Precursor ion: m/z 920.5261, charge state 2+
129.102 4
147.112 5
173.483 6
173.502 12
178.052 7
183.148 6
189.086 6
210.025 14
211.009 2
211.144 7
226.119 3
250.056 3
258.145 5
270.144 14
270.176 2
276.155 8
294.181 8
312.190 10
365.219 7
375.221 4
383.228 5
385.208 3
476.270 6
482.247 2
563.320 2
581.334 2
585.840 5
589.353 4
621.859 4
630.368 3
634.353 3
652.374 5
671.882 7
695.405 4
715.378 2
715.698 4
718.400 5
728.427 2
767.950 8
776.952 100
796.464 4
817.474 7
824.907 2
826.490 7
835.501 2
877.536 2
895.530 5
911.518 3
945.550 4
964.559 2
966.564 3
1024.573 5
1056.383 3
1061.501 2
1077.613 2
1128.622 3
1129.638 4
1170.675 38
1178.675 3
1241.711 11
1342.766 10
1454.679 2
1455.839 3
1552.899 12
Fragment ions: 776.952 y14 2+; 1170.675 y10; 270.144 b3-H2O; 1552.899 y14; 1241.711 y11; 312.190 internal PLT; 1342.766 y12; 767.950 y14-H2O 2+; 276.155 y2; 294.181 internal PLT-H2O; 826.490 y15 2+; 211.144 internal PL; 671.882 y12 2+; 817.474 y7; 183.148 internal PL-CO; 189.086 b2; 476.270 y4; 652.374 b7-H2O; 147.112 y1; 718.400 y6; 383.228 internal PLTA; 585.840 y10 2+; 258.145 y2-H2O; 375.221 y3; 129.102 y1-H2O; 589.353 y5; 695.405 internal PQKVEL; 945.550 y8; 1455.839 y13; 911.518 precursor-H2O 2+; 385.208 b4; 226.119 internal PQ; 581.334 b6-H2O; 728.427 y13 2+
Potential peptides:
- TSVPLTAPQKVELTVEK 0.99
Precursor error: +1.3 ppm; Share of listed intensity explained: 74%; Backbone bonds with an ion: 14 of 16; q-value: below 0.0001; Protein: Ganglioside GM2 activator (Gm2a, Q60648); Location: 72-88; Organism: Mus musculus; Precursor neutral mass: 1839.038 Da

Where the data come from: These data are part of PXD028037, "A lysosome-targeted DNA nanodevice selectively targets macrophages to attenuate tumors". The sample is from Mus musculus. The digesting enzyme was trypsin. The measurements used Orbitrap Fusion Lumos as the mass spectrometer and HCD for fragmentation.